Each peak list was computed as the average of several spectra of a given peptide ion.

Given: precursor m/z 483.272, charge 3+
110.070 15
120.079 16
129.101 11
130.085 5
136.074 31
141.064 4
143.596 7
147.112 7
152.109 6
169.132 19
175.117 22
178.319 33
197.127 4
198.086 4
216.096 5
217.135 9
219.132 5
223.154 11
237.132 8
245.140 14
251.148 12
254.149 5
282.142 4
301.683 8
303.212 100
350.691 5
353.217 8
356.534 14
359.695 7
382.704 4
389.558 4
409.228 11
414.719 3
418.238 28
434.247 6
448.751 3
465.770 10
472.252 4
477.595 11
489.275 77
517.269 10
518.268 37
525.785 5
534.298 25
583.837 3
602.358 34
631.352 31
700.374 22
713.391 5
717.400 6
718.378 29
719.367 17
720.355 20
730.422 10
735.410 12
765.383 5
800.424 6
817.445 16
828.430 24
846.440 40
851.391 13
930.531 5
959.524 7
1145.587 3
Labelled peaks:
mz,ion
175.117,y1 +R
303.212,y2 +K
152.109,y2++
418.238,y3 +D
489.275,y4 +A
245.140,y4++
602.358,y5 +I
301.683,y5++
730.422,y6 +Q
817.445,y7 +S
409.228,y7++
930.531,y8 +I
465.770,y8++
534.298,y9++ +H
583.837,y10++ +V
389.558,y10+++
282.142,b3 +E(-18.01)GL
518.268,b5 +VH
631.352,b6 +I
718.378,b7 +S
359.695,b7++
846.440,b8 +Q
959.524,b9 +I
1145.587,b11 +AD
143.596,y2-NH3++
472.252,y4-NH3
713.391,y6-NH3
800.424,y7-NH3
525.785,y9-NH3++
700.374,b7-H2O
350.691,b7-H2O++
828.430,b8-H2O
414.719,b8-H2O++
141.064,a2
254.149,a3
477.595,prec-NH3+++
198.086,int(SQ-H2O)
216.096,int(SQ)
223.154,int(HI-CO)
237.132,int(VH)
251.148,int(HI)
110.070,imm H
Best match: E(-18.01)GLVHISQIADKR
Confidence: confident
Could also be: none
PTMs: cyclisation to pyroglutamate on E1
Calculated mass: 1446.7943 Da
Intensity explained: 73%
Protein match: Polyribonucleotide nucleotidyltransferase (pnp, P05055)
Protein's organism: Escherichia coli
Order not fixed by the main ion series: E1-L3

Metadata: The sample material stems from Escherichia coli. Fragmented using HCD.